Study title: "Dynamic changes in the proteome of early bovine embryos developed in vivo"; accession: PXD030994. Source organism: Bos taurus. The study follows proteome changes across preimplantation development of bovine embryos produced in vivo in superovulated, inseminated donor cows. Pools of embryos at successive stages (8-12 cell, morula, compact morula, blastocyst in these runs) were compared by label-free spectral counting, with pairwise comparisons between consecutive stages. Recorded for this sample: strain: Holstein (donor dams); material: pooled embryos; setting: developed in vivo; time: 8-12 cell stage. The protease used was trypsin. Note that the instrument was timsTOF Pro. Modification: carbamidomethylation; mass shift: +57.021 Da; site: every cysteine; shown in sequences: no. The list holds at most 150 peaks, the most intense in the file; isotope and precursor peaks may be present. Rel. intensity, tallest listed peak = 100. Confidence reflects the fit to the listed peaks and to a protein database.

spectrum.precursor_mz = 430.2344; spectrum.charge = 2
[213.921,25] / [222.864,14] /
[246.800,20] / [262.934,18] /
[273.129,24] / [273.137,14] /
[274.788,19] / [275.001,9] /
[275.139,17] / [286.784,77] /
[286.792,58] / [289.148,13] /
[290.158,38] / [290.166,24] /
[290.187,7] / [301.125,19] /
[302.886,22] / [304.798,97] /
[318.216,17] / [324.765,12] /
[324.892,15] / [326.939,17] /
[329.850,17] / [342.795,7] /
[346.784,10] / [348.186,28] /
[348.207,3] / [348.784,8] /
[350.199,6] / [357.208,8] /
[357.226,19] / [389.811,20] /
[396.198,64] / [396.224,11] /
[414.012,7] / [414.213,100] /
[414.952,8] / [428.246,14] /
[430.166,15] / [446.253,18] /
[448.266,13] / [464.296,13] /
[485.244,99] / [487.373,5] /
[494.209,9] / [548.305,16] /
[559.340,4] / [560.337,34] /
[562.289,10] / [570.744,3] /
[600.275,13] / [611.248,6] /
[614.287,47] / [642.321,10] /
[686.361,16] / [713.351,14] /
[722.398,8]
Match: HYLAEVK [almost certain]
Formula: C40H62N10O11
Precursor error: -6.6 ppm
Intensity explained: 35%
Bond coverage: 6 of 6
Protein: Ethanolamine kinase (CHKB, A0A3Q1MPV1)
Organism: Bos taurus
Order not shown by the fragments: none
Fragment annotation: 273.129 = a2+, 301.125 = b2+, 348.186 = YLA internal, 357.208 = y3-H2O+, 396.198 = b3-H2O+, 414.213 = b3+, 428.246 = y4-H2O+, 446.253 = y4+, 485.244 = b4+, 559.340 = y5+, 614.287 = b5+, 713.351 = b6+, 722.398 = y6+